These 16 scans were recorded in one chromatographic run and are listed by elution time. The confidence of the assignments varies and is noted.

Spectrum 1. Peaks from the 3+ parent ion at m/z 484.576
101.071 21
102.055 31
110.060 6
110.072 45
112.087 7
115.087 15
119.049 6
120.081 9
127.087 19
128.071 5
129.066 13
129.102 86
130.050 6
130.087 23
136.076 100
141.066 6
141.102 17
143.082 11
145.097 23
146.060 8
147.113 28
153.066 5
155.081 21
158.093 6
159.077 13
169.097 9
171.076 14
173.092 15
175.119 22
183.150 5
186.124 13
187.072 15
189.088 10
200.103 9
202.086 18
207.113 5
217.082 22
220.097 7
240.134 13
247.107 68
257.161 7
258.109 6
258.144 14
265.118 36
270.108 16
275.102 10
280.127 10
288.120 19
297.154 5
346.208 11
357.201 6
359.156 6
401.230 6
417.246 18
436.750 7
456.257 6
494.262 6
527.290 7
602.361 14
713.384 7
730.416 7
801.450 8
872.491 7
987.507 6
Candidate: EYATDAAQK[+57.0215]AAQK (prob. 0.90)
Share of listed intensity explained: 50%
Cleavages seen: 8 of 12
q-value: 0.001
Ions assigned:
| m/z | ion |
|---|---|
| 147.113 | y1 |
| 346.208 | y3 |
| 417.246 | y4 |
| 602.361 | y5 |
| 730.416 | y6 |
| 801.450 | y7 |
| 401.230 | y7^2 |
| 872.491 | y8 |
| 436.750 | y8^2 |
| 987.507 | y9 |
| 494.262 | y9^2 |
| 129.102 | y1-18 |
| 130.087 | y1-17 |
| 257.161 | y2-18 |
| 258.144 | y2-17 |
| 713.384 | y6-17 |
| 357.201 | y6-17^2 |
| 275.102 | b2-18 |
| 102.055 | a1 |
| 265.118 | a2 |
| 258.109 | int. DAA |
| 270.108 | int. ATD-18 |
| 288.120 | int. ATD |
| 359.156 | int. ATDA |
| 456.257 | int. AAQK[+57.0215] |
| 101.071 | imm Q |
| 136.076 | imm Y |

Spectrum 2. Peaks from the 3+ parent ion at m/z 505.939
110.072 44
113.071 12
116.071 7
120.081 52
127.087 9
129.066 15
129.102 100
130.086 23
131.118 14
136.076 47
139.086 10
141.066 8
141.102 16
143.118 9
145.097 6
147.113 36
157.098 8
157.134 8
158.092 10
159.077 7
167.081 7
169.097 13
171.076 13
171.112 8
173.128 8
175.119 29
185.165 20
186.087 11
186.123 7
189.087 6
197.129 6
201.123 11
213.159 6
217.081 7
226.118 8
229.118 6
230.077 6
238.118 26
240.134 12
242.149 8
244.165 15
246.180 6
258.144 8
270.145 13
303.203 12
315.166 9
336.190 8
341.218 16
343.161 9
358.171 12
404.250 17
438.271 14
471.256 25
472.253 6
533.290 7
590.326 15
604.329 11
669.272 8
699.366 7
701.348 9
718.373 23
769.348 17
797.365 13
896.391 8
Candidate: VEKN[+0.9840]GGIVNAETGVK (prob. 0.90)
Share of listed intensity explained: 29%
Cleavages seen: 9 of 14
Ions assigned:
| m/z | ion |
|---|---|
| 147.113 | y1 |
| 246.180 | y2 |
| 303.203 | y3 |
| 404.250 | y4 |
| 533.290 | y5 |
| 604.329 | y6 |
| 718.373 | y7 |
| 229.118 | b2 |
| 699.366 | b7 |
| 129.102 | y1-18 |
| 130.086 | y1-17 |
| 258.144 | y5-18^2 |
| 701.348 | y7-17 |
| 201.123 | a2 |

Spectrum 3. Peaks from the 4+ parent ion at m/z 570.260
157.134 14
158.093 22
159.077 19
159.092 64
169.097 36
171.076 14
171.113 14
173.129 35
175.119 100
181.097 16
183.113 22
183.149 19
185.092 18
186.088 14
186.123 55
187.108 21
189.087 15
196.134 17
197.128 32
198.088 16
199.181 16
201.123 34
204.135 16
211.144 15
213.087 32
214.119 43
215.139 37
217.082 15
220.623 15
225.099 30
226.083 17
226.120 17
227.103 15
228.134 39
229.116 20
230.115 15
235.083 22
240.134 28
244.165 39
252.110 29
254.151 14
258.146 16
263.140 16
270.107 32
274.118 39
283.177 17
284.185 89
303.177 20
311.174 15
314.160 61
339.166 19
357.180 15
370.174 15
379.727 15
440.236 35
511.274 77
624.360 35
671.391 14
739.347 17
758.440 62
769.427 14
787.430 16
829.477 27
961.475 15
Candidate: GPDWSGLHSHQDC[+71.0371]YLAHQR (prob. 0.40)
Ions assigned:
| m/z | ion |
|---|---|
| 175.119 | y1 |
| 303.177 | y2 |
| 440.236 | y3 |
| 220.623 | y3^2 |
| 511.274 | y4 |
| 624.360 | y5 |
| 787.430 | y6 |
| 263.140 | y6^3 |
| 961.475 | y7 |
| 270.107 | b3 |
| 158.093 | y1-17 |
| 240.134 | int. SGL-18 |
| 258.146 | int. SGL |
| 159.092 | imm W |

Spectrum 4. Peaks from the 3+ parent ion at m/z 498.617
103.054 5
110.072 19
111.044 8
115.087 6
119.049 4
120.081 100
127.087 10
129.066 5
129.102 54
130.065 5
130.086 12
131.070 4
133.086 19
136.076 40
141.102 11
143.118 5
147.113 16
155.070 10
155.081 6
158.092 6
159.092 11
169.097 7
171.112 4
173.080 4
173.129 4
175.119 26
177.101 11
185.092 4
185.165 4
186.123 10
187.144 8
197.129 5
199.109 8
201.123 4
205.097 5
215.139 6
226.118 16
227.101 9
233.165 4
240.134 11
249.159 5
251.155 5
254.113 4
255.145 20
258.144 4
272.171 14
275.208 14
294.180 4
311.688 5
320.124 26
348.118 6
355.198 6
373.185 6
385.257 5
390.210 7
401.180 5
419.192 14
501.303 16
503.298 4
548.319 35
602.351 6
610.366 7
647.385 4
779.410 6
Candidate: FGK[+57.0215]LFEITPEKK (prob. 0.65); else [+57.0215]-FGKLFEITPEKK (prob. 0.05)
Ions assigned, taking the likeliest candidate:
| m/z | ion |
|---|---|
| 147.113 | y1 |
| 275.208 | y2 |
| 501.303 | y4 |
| 251.155 | y4^2 |
| 602.351 | y5 |
| 205.097 | b2 |
| 390.210 | b3 |
| 503.298 | b4 |
| 779.410 | b6 |
| 129.102 | y1-18 |
| 130.086 | y1-17 |
| 373.185 | b3-17 |
| 177.101 | a2 |
| 355.198 | int. PEK |
| 120.081 | imm F |

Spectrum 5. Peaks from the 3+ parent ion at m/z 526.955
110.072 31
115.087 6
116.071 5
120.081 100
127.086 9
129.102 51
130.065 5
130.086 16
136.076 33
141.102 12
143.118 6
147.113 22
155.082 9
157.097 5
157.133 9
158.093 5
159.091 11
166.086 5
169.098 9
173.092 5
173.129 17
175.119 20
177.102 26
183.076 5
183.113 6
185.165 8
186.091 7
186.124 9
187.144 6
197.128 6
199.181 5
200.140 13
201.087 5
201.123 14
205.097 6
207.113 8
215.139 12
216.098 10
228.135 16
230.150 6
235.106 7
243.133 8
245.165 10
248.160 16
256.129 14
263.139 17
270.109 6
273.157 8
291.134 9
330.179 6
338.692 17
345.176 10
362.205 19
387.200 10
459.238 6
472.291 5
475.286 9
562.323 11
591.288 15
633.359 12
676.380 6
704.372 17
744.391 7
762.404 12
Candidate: [+43.0058]-AFSKNILEASLNTK (prob. 0.45); else AFSK[+43.0058]NILEASLNTK (prob. 0.45)
Ions assigned, taking the likeliest candidate:
| m/z | ion |
|---|---|
| 147.113 | y1 |
| 248.160 | y2 |
| 362.205 | y3 |
| 475.286 | y4 |
| 562.323 | y5 |
| 633.359 | y6 |
| 762.404 | y7 |
| 591.288 | b5 |
| 704.372 | b6 |
| 129.102 | y1-18 |
| 130.086 | y1-17 |
| 230.150 | y2-18 |
| 116.071 | y2-17^2 |
| 345.176 | y3-17 |
| 173.092 | y3-17^2 |
| 744.391 | y7-18 |
| 459.238 | b4-18 |
| 676.380 | a6 |
| 330.179 | int. SKN |
| 120.081 | imm F |

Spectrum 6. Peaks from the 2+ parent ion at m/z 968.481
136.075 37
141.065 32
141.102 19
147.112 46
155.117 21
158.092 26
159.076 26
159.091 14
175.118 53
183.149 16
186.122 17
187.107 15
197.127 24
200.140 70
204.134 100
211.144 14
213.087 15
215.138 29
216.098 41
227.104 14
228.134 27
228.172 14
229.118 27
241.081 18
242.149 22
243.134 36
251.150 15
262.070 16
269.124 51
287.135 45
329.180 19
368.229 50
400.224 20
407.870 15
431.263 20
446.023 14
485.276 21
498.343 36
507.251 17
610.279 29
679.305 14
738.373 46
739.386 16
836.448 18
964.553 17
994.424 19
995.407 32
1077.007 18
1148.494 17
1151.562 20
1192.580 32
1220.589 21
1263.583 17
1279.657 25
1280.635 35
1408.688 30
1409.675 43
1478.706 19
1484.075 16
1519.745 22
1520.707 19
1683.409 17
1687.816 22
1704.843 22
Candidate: ASQLQEGEEILPSTGGIGK + a sodium ion in place of a proton (+21.982 Da) (site open) (prob. 0.90)
Ions assigned:
| m/z | ion |
|---|---|
| 147.112 | y1 |
| 204.134 | y2 |
| 431.263 | y5 |
| 1408.688 | y14 |
| 159.076 | b2 |
| 287.135 | b3 |
| 400.224 | b4 |
| 679.305 | b6 |
| 994.424 | b9 |
| 1220.589 | b11 |
| 186.122 | y2-18 |
| 187.107 | y2-17 |
| 1519.745 | y15-17 |
| 141.065 | b2-18 |
| 269.124 | b3-18 |
| 1192.580 | a11 |
| 216.098 | int. TGG |
| 228.134 | int. GGI |
| 329.180 | int. SQL |

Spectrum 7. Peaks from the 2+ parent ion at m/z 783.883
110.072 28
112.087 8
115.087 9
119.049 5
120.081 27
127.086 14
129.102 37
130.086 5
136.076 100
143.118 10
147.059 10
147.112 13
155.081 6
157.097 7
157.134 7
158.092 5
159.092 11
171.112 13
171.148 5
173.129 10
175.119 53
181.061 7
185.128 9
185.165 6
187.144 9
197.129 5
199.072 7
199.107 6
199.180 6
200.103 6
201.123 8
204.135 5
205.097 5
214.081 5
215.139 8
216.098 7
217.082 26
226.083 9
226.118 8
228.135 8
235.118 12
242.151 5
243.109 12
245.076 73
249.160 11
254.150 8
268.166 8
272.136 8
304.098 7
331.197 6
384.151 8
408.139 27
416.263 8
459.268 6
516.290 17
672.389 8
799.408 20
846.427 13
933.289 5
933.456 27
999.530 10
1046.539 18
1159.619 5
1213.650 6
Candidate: DEYILSC[+71.0371]GVGGLNR (prob. 0.75)
Ions assigned:
| m/z | ion |
|---|---|
| 175.119 | y1 |
| 459.268 | y4 |
| 516.290 | y5 |
| 846.427 | y8 |
| 933.456 | y9 |
| 1046.539 | y10 |
| 1159.619 | y11 |
| 245.076 | b2 |
| 408.139 | b3 |
| 158.092 | y1-17 |
| 272.136 | y2-17 |
| 217.082 | a2 |
| 129.102 | int. GV-28 |
| 143.118 | int. GL-28 |
| 157.097 | int. GV |
| 171.112 | int. GL |
| 173.129 | int. LS-28 |
| 201.123 | int. LS |
| 228.135 | int. LN |
| 112.087 | imm R-17 |
| 136.076 | imm Y |

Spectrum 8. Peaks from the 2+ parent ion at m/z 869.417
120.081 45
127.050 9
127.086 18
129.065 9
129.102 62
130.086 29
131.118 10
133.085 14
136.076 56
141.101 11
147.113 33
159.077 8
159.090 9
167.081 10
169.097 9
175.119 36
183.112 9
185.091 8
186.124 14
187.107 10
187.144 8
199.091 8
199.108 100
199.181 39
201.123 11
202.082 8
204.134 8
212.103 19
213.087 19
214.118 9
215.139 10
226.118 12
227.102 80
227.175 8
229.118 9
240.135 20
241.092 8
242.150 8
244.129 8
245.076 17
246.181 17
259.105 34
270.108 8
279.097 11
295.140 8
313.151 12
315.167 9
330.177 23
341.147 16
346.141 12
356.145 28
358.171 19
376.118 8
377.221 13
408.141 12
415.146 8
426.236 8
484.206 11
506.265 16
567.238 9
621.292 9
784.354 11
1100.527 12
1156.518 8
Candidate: LLPEEGTAE[+14.0157]YDEMVK (prob. 0.80)
Ions assigned:
| m/z | ion |
|---|---|
| 147.113 | y1 |
| 246.181 | y2 |
| 377.221 | y3 |
| 506.265 | y4 |
| 621.292 | y5 |
| 784.354 | y6 |
| 1156.518 | y10 |
| 227.175 | b2 |
| 129.102 | y1-18 |
| 130.086 | y1-17 |
| 199.181 | a2 |
| 356.145 | int. PEE |
| 376.118 | int. DEM |
| 408.141 | int. YDE |
| 136.076 | imm Y |

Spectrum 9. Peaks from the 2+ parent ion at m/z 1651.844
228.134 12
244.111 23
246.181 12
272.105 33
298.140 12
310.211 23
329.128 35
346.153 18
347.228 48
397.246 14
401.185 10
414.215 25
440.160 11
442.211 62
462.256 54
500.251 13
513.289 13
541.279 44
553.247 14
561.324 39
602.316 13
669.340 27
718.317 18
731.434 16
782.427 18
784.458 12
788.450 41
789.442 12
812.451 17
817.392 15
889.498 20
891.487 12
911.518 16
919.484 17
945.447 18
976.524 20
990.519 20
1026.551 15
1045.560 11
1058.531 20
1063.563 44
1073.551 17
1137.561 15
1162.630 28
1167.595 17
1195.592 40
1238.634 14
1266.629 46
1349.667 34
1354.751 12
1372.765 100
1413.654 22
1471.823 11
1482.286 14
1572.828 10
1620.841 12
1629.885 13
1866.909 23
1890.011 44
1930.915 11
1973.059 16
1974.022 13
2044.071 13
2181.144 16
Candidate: FEPC[+71.0371]GLVQLHAM[+15.9949]PYGTVPIVSSTGGLVDTVK (prob. 0.70)
Ions assigned:
| m/z | ion |
|---|---|
| 246.181 | y2 |
| 347.228 | y3 |
| 462.256 | y4 |
| 561.324 | y5 |
| 731.434 | y7 |
| 788.450 | y8 |
| 889.498 | y9 |
| 976.524 | y10 |
| 1063.563 | y11 |
| 1162.630 | y12 |
| 1372.765 | y14 |
| 1471.823 | y15 |
| 1629.885 | y17 |
| 1890.011 | y19 |
| 718.317 | b6 |
| 817.392 | b7 |
| 945.447 | b8 |
| 1058.531 | b9 |
| 1195.592 | b10 |
| 1266.629 | b11 |
| 1413.654 | b12 |
| 1930.915 | b17 |
| 1045.560 | y11-18 |
| 1354.751 | y14-18 |
| 1973.059 | y20-64 |
| 2181.144 | y22-64 |
| 1349.667 | b12-64 |
| 1866.909 | b17-64 |
| 1167.595 | a10 |
| 1238.634 | a11 |
| 228.134 | int. VQ |
| 244.111 | int. PC[+71.0371]-28 |
| 272.105 | int. PC[+71.0371] |
| 310.211 | int. VPI |
| 329.128 | int. PC[+71.0371]G |
| 397.246 | int. PIVS |
| 442.211 | int. PC[+71.0371]GL |
| 541.279 | int. PC[+71.0371]GLV |
| 669.340 | int. PC[+71.0371]GLVQ |

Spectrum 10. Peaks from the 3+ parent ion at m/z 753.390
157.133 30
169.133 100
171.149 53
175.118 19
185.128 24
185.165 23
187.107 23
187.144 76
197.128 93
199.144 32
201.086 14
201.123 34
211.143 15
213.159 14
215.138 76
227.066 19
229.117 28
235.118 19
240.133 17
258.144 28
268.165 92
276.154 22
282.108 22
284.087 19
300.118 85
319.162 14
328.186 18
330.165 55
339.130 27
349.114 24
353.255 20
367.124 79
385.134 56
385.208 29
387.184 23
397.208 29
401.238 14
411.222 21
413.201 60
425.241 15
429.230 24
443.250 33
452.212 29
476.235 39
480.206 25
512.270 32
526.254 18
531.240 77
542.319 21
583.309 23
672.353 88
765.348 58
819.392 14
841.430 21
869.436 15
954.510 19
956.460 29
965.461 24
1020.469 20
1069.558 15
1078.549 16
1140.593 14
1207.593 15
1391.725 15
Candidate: ITLDVPSDLVALSNM[+15.9949]PVAEEK selected as M+1 (prob. 0.95)
Share of listed intensity explained: 52%
Cleavages seen: 11 of 20
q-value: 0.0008
Ions assigned:
| m/z | ion |
|---|---|
| 276.154 | y2 |
| 476.235 | y4 |
| 672.353 | y6 |
| 819.392 | y7 |
| 1020.469 | y9 |
| 965.461 | y18^2 |
| 215.138 | b2 |
| 443.250 | b4 |
| 542.319 | b5 |
| 841.430 | b8 |
| 954.510 | b9 |
| 258.144 | y2-18 |
| 387.184 | y3-18 |
| 869.436 | y8-64 |
| 1069.558 | y10-64 |
| 1140.593 | y11-64 |
| 956.460 | y18-18^2 |
| 197.128 | b2-18 |
| 425.241 | b4-18 |
| 187.144 | a2 |
| 268.165 | int. PVA |
| 282.108 | int. PSD-18 |
| 300.118 | int. PSD |
| 328.186 | int. LDV |
| 330.165 | int. TLD |
| 397.208 | int. PVAE |
| 413.201 | int. PSDL |
| 512.270 | int. PSDLV |
| 526.254 | int. PVAEE |
| 583.309 | int. PSDLVA |

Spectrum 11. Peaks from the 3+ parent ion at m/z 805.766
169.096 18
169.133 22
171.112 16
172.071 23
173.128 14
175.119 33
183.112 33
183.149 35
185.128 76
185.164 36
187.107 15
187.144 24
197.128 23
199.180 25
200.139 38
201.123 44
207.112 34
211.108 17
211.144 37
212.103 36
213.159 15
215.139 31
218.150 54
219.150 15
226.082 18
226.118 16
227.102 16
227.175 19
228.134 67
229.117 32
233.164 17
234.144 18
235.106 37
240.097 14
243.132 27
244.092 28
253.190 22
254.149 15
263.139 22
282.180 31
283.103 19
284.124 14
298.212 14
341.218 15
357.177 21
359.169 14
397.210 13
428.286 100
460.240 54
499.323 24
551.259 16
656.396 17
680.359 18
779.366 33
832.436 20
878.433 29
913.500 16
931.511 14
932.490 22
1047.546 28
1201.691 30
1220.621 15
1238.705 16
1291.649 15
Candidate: ALLNLEVTGNVAGIDGDEIAPLAK, carrying a sodium ion in place of a proton (+21.982 Da) at an undetermined site (prob. 0.40)
Ions assigned:
| m/z | ion |
|---|---|
| 218.150 | y2 |
| 428.286 | y4 |
| 499.323 | y5 |
| 913.500 | y9 |
| 185.128 | b2 |
| 298.212 | b3 |
| 1047.546 | b10 |
| 200.139 | y2-18 |
| 201.123 | y2-17 |
| 228.134 | int. VAG |
| 282.180 | int. IAP |
| 341.218 | int. LLN |
| 357.177 | int. AGID |

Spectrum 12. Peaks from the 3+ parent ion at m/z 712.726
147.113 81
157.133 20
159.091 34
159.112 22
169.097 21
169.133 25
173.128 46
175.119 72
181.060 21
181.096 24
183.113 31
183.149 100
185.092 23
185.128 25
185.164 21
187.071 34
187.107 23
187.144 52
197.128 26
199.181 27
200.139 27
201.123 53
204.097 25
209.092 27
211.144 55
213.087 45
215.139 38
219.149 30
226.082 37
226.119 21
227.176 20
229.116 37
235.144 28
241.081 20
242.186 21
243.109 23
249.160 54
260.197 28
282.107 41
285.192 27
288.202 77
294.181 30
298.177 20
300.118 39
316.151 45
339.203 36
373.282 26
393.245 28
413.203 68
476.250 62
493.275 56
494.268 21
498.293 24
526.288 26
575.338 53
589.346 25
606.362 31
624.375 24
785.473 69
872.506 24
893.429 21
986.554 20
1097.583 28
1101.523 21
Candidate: EPIK[+43.0058]LPDSVQNSPISDLLK (prob. 0.40)
Ions assigned:
| m/z | ion |
|---|---|
| 147.113 | y1 |
| 260.197 | y2 |
| 373.282 | y3 |
| 187.144 | y3^2 |
| 575.338 | y5 |
| 785.473 | y7 |
| 393.245 | y7^2 |
| 872.506 | y8 |
| 986.554 | y9 |
| 624.375 | b5 |
| 242.186 | y2-18 |
| 1097.583 | y10-17 |
| 209.092 | b2-18 |
| 493.275 | b4-18 |
| 494.268 | b4-17 |
| 606.362 | b5-18 |
| 282.107 | int. PDS-18 |
| 298.177 | int. SPI |
| 300.118 | int. PDS |
| 316.151 | int. ISD |
| 413.203 | int. LPDS |
| 526.288 | int. PISDL |

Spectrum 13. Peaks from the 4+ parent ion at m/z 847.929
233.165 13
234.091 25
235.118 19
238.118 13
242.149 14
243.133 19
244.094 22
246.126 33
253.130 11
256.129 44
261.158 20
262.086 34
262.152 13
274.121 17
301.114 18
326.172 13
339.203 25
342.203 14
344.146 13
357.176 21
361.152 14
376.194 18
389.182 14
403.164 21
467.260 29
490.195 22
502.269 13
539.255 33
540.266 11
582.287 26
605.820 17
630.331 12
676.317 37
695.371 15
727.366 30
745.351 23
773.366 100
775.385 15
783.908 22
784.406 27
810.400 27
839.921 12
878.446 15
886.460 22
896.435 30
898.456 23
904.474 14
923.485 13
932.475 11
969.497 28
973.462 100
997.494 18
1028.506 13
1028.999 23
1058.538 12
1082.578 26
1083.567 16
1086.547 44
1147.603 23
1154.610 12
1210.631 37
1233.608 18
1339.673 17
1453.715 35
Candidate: YPQLQDLDILVSC[+57.0215]VEIN[+0.9840]KGALMLPHYNSR selected as M+1 (prob. 0.75); else YPQLQDLDILVSC[+57.0215]VEINKGALMLPHYNSR selected as M+2 (prob. 0.15)
Ions assigned, taking the likeliest candidate:
| m/z | ion |
|---|---|
| 262.152 | y2 |
| 376.194 | y3 |
| 539.255 | y4 |
| 676.317 | y5 |
| 773.366 | y6 |
| 886.460 | y7 |
| 389.182 | b3 |
| 502.269 | b4 |
| 630.331 | b5 |
| 745.351 | b6 |
| 973.462 | b8 |
| 1086.547 | b9 |
| 242.149 | int. GAL |
| 339.203 | int. PQL |
| 342.203 | int. LDI |
| 344.146 | int. DLD |
| 357.176 | int. LQD |
| 467.260 | int. PQLQ |
| 582.287 | int. PQLQD |
| 695.371 | int. PQLQDL |

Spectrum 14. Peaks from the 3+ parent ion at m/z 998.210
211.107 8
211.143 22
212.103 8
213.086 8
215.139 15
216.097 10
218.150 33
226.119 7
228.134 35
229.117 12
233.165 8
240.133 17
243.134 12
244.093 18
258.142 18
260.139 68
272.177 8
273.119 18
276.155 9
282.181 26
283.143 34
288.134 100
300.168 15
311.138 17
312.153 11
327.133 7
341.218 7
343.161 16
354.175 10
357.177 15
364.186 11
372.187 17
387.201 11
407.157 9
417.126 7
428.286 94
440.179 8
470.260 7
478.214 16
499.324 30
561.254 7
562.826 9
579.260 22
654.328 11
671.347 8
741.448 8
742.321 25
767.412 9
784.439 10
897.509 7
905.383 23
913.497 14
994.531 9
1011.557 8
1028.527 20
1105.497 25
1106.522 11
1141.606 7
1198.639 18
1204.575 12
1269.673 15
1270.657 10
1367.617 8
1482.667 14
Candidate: LWEK[+43.0058]ALLNLEVTGNVAGIDGDEIAPLAK (prob. 0.90)
Share of listed intensity explained: 47%
Cleavages seen: 15 of 27
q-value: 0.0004
Ions assigned:
| m/z | ion |
|---|---|
| 218.150 | y2 |
| 428.286 | y4 |
| 499.324 | y5 |
| 741.448 | y7 |
| 913.497 | y9 |
| 1028.527 | y10 |
| 1141.606 | y11 |
| 1198.639 | y12 |
| 1269.673 | y13 |
| 300.168 | b2 |
| 671.347 | b5 |
| 784.439 | b6 |
| 897.509 | b7 |
| 1011.557 | b8 |
| 562.826 | b9^2 |
| 654.328 | b5-17 |
| 767.412 | b6-17 |
| 994.531 | b8-17 |
| 272.177 | a2 |
| 228.134 | int. VAG |
| 240.133 | int. VTG-18 |
| 258.142 | int. VTG |
| 273.119 | int. TGN |
| 282.181 | int. IAP |
| 341.218 | int. LLN |
| 343.161 | int. GIDG |
| 354.175 | int. EK[+43.0058]A-18 |
| 357.177 | int. NLE |
| 372.187 | int. EK[+43.0058]A |
| 417.126 | int. DGDE |
| 470.260 | int. LNLE |

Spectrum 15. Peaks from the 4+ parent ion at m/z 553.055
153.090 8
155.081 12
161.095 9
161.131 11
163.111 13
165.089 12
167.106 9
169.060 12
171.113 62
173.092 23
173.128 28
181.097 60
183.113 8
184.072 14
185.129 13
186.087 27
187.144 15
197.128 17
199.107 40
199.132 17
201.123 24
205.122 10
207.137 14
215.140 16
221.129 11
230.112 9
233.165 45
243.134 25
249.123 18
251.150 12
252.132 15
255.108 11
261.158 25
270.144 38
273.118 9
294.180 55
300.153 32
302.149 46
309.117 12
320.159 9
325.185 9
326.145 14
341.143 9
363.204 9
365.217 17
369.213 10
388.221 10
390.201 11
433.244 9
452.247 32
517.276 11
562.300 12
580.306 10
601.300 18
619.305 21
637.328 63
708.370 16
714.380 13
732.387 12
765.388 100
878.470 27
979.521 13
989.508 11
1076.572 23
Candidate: ATFLEGIISSLPTLGAGQSAFK selected as M+1 (prob. 0.99)
Share of listed intensity explained: 77%
Cleavages seen: 15 of 21
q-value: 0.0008
Ions assigned:
| m/z | ion |
|---|---|
| 294.180 | y2 |
| 365.217 | y3 |
| 183.113 | y3^2 |
| 452.247 | y4 |
| 580.306 | y5 |
| 637.328 | y6 |
| 708.370 | y7 |
| 765.388 | y8 |
| 878.470 | y9 |
| 979.521 | y10 |
| 1076.572 | y11 |
| 173.092 | b2 |
| 320.159 | b3 |
| 433.244 | b4 |
| 619.305 | b6 |
| 732.387 | b7 |
| 562.300 | y5-18 |
| 155.081 | b2-18 |
| 302.149 | b3-18 |
| 601.300 | b6-18 |
| 714.380 | b7-18 |
| 171.113 | int. GI |
| 173.128 | int. IS-28 |
| 181.097 | int. PT-18 |
| 186.087 | int. GQ |
| 187.144 | int. TL-28 |
| 197.128 | int. TL-18 |
| 199.107 | int. PT |
| 201.123 | int. IS |
| 215.140 | int. TL |
| 221.129 | int. TF-28 |
| 233.165 | int. FL-28 |
| 243.134 | int. LE |
| 249.123 | int. TF |
| 255.108 | int. GQS-18 |
| 261.158 | int. FL |
| 273.118 | int. GQS |
| 300.153 | int. LEG |
| 369.213 | int. PTLG |
| 390.201 | int. FLE |

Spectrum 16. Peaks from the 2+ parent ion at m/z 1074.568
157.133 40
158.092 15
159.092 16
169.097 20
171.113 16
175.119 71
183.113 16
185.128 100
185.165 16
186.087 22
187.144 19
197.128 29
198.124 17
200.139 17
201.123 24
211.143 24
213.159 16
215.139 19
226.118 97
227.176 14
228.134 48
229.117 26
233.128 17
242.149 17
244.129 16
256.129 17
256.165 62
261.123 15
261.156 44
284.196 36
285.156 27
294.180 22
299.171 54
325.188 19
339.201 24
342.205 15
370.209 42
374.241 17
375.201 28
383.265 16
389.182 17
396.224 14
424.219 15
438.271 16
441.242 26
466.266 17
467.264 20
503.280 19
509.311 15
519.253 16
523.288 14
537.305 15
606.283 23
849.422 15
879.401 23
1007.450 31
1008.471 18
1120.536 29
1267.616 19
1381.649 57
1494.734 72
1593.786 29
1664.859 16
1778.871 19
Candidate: IAALNAVINFIQC[+57.0215]LSGSAER selected as M+1 (prob. 0.99)
Share of listed intensity explained: 49%
Cleavages seen: 15 of 19
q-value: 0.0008
Ions assigned:
| m/z | ion |
|---|---|
| 175.119 | y1 |
| 375.201 | y3 |
| 519.253 | y5 |
| 606.283 | y6 |
| 879.401 | y8 |
| 1007.450 | y9 |
| 1120.536 | y10 |
| 1267.616 | y11 |
| 1381.649 | y12 |
| 1494.734 | y13 |
| 1593.786 | y14 |
| 1664.859 | y15 |
| 1778.871 | y16 |
| 185.128 | b2 |
| 256.165 | b3 |
| 158.092 | y1-17 |
| 466.266 | b5-17 |
| 537.305 | b6-17 |
| 157.133 | a2 |
| 284.196 | int. AVI |
| 285.156 | int. NAV |
| 299.171 | int. ALN |
| 370.209 | int. AALN |

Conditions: Digest: trypsin. The data were collected using HCD fragmentation.